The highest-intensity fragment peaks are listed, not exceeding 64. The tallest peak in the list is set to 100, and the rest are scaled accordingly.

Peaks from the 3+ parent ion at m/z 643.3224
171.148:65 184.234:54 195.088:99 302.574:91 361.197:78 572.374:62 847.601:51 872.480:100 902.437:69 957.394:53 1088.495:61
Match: GHLTAM[Oxidation]TGDGVNDAPSLKK 0.60
Precursor neutral mass: 1926.945 Da
Explained peaks: 195.088 -> b2, 572.374 -> y5, 872.480 -> y8, 957.394 -> b10

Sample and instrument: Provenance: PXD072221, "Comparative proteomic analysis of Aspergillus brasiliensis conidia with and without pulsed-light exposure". Sample from Aspergillus brasiliensis CBS 101740. Shotgun proteomics compared Aspergillus brasiliensis conidia exposed to a high-fluence pulsed-light treatment (xenon lamp) with untreated conidia, to assess molecular alterations such as oxidative damage. Four biological replicates per condition, label-free. Sample conditions: strain: CBS 101740; material: conidia; treatment: untreated control; dose: 0 J/cm2. Cleaved with trypsin. Instrument for these spectra: Q Exactive HF.